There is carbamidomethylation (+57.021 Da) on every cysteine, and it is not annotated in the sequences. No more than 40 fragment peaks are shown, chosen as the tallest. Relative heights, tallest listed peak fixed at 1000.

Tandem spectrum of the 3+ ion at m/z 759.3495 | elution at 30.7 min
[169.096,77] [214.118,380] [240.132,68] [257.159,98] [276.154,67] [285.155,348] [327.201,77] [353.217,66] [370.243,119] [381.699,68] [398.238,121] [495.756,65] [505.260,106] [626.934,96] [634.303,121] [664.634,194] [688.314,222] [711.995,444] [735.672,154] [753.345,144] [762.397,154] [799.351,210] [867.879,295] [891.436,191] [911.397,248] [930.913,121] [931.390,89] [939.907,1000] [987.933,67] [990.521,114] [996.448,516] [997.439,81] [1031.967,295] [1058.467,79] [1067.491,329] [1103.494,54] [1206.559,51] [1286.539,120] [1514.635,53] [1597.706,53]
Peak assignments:
- 276.154: y2 +EK
- 505.260: y4 +TQ
- 634.303: y5 +E
- 762.397: y6 +K
- 381.699: y6++
- 891.436: y7 +E
- 495.756: y8++ +V
- 1597.706: y14
- 799.351: y14++
- 867.879: y15++ +H
- 911.397: y16++ +S
- 939.907: y17++ +G
- 996.448: y18++ +L
- 1031.967: y19++ +A
- 688.314: y19+++
- 1067.491: y20++ +A
- 711.995: y20+++
- 735.672: y21+++ +A
- 214.118: b3 +AAA
- 285.155: b4 +A
- 398.238: b5 +L
- 1286.539: b14
- 1514.635: b16 +VE
- 931.390: y17-NH3++
- 987.933: y18-NH3++
- 257.159: a4
- 370.243: a5
- 753.345: parent-H2O+++
- 327.201: internal AAAL
What it could be:
#1 AAAALGSHGSCSSEVEKETQEK	99%
Modifications: only the fixed ones
Chemical formula: C91H150N28O38S
Error: -5.3 ppm
Matched intensity: 86%
Backbone bonds with an ion: 14 of 21
Protein match: V-type proton ATPase subunit G (Atp6v1g1, G3HHY9)
Location: 59-80
Protein's organism: Cricetulus griseus
Residues the ladder does not order: G9-E14, T19-Q20, E21-K22

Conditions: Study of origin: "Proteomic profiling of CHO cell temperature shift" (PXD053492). The sample material stems from Cricetulus griseus. The sample: strain: CHO-K1 (monoclonal antibody producing); material: cells; medium: SFM-II; treatment: temperature shift to 31 °C. enzyme=trypsin. The fragmentation method was HCD, and the measurements were made on Orbitrap Eclipse.